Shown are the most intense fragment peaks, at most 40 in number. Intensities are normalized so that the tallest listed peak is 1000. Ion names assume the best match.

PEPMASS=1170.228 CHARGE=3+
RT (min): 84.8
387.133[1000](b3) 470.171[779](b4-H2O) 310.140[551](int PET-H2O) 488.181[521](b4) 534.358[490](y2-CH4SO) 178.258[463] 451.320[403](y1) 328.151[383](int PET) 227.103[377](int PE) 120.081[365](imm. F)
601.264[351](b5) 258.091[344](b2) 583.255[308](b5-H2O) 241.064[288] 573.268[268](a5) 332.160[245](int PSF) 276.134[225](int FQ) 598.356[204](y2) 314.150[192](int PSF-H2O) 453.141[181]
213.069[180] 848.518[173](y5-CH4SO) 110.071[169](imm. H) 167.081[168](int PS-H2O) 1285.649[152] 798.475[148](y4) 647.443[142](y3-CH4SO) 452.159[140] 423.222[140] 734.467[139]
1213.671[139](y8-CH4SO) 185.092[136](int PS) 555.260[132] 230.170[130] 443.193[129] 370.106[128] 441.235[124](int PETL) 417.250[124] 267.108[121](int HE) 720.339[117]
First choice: C(+57.02)PETLFQPSFIGMESAGIHETTYNSIM(+15.99)K(+304.21) (probable, 90%)
Modified residues: carbamidomethylation on C1, oxidation on M27 and a TMTpro tag on K28
Explained intensity: 77%
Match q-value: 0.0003
Residues whose order the peaks leave open: C1-P2, F6-N24, S25-I26

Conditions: The analysed material came from Mus musculus. Experimental condition: material: heart. Protease used: trypsin. Mass spectrometer Orbitrap Fusion Lumos, fragmentation HCD.